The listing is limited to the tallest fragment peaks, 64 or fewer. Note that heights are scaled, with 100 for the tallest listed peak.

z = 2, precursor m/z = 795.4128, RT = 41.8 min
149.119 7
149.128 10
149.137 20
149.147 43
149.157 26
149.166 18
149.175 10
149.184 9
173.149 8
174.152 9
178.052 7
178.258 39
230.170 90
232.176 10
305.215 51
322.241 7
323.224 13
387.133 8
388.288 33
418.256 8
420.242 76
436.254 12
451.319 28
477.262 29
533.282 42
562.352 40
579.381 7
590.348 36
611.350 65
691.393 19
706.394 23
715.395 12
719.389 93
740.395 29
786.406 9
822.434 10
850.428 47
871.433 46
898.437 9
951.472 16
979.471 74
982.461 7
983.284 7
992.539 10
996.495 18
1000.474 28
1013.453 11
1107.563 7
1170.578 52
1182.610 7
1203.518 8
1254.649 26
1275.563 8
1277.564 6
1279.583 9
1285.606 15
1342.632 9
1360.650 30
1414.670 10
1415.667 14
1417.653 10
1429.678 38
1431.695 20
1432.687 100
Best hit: (tmtpro)-DGLEMEK(tmtpro)C(cam) 99%
Precursor error: +1.5 ppm
Cleavages seen: 7 of 7
Protein's organism: Mus musculus
Ions assigned: 305.215 intact tag, 420.242 b1, 477.262 b2, 562.352 a3, 590.348 b3, 611.350 y2, 691.393 a4, 706.394 b7^2, 719.389 b4, 740.395 y3, 786.406 p-H2O^2, 822.434 a5, 850.428 b5, 871.433 y4, 951.472 a6, 979.471 b6, 982.461 y5-H2O, 1000.474 y5, 1170.578 y7

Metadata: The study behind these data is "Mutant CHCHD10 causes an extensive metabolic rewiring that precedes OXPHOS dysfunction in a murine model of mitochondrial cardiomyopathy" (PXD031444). Taxon: Mus musculus. The study asks how mutant CHCHD10 drives metabolic rewiring and the mitochondrial integrated stress response in the heart before bioenergetic failure. Heart tissue from CHCHD10 knock-in mutant mice and wild-type controls was profiled by proteomics. Recorded for this sample: material: heart. The peptides come from proteins digested with trypsin. These are HCD spectra acquired on Orbitrap Fusion Lumos.